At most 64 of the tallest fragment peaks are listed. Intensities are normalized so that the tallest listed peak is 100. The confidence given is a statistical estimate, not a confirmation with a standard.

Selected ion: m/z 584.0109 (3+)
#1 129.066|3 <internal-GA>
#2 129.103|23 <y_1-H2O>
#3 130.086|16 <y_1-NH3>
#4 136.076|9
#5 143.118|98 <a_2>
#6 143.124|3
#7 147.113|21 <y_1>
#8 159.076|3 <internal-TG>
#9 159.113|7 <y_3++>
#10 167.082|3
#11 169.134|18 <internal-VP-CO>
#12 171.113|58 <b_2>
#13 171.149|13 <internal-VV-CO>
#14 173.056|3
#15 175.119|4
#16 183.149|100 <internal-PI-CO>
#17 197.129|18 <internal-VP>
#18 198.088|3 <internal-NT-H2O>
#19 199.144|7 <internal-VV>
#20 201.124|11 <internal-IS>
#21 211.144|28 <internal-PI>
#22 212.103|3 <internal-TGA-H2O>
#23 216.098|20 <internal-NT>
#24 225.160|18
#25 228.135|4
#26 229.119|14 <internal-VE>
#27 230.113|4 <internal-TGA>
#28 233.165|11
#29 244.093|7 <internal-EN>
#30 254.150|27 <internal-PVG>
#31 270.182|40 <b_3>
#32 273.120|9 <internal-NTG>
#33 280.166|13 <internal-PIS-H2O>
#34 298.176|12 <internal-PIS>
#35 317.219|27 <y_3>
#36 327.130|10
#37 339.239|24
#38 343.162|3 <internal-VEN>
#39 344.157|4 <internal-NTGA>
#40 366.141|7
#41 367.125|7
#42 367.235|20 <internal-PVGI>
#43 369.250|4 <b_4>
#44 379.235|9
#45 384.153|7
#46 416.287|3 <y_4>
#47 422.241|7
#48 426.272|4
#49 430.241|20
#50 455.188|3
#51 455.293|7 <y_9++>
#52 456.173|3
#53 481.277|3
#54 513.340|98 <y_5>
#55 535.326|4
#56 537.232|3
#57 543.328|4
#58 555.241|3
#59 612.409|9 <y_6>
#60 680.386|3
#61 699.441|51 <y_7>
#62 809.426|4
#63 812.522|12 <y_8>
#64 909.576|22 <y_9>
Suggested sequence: GLVVENTGAPISVPVGIK [99%]
Modified residues: none
Error: +4.1 ppm
Share of listed intensity explained: 82%
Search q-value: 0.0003
Protein: ATP synthase subunit beta (atpD, A0A191W7F8)
Residues: 66-83

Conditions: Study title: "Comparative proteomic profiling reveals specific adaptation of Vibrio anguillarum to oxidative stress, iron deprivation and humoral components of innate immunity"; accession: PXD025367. The analysed material came from Vibrio anguillarum. The digesting enzyme was trypsin. Instrument used: Q Exactive. Fragmentation used: HCD.